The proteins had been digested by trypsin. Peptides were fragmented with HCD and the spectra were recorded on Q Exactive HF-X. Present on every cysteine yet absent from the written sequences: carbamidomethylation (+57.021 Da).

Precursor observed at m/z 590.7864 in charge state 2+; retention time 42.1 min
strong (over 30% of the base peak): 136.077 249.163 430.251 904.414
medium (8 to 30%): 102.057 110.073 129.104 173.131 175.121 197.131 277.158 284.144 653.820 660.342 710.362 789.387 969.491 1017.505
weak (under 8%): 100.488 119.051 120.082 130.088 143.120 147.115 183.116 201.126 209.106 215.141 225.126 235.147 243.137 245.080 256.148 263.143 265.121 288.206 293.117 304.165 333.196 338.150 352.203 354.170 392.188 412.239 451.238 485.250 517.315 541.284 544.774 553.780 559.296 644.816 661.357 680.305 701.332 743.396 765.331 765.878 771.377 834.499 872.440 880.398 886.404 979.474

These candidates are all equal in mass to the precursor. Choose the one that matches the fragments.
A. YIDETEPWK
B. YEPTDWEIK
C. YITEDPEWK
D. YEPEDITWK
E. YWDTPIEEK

A
Matches among the b and y ions: 10 for A, 3 for B, 6 for C, 4 for D and 2 for E.

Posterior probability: 99%
Fragment annotation: 147.115 -> y1 +K, 333.196 -> y2 +W, 430.251 -> y3 +P, 559.296 -> y4 +E, 660.342 -> y5 +T, 789.387 -> y6 +E, 904.414 -> y7 +D, 1017.505 -> y8 +I, 277.158 -> b2 +YI, 392.188 -> b3 +D, 129.104 -> y1-H2O, 130.088 -> y1-NH3, 412.239 -> y3-H2O, 541.284 -> y4-H2O, 771.377 -> y6-H2O, 886.404 -> y7-H2O, 249.163 -> a2, 245.080 -> int DE, 256.148 -> int PW-CO, 284.144 -> int PW, 102.057 -> E immonium, 136.077 -> Y immonium